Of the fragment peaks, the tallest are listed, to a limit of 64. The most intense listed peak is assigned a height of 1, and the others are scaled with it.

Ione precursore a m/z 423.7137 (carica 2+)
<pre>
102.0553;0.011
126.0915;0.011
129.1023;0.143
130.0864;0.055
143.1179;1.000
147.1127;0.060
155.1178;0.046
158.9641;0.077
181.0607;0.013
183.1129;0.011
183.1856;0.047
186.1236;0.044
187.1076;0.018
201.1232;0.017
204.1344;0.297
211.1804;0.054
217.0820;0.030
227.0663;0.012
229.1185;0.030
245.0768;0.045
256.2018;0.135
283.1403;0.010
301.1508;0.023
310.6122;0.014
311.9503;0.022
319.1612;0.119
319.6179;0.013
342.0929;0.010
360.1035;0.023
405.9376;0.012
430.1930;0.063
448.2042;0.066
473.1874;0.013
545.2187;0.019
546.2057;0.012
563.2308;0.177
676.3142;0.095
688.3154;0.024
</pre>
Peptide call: IGIEDDGK [0.50]; else LGIEDDGK [0.50]
Precursor neutral mass: 845.413 Da
Annotated peaks (first sequence):
147.1127 y1+
204.1344 y2+
319.1612 y3+
563.2308 y5+
676.3142 y6+
129.1023 y1-H2O+
130.0864 y1-NH3+
186.1236 y2-H2O+
187.1076 y2-NH3+
301.1508 y3-H2O+
545.2187 y5-H2O+
546.2057 y5-NH3+
143.1179 a2+
256.2018 a3+
217.0820 internal ED-CO
227.0663 internal ED-H2O
245.0768 internal ED
342.0929 internal EDD-H2O
360.1035 internal EDD
473.1874 internal IEDD
102.0553 E immonium

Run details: The digestion used trypsin.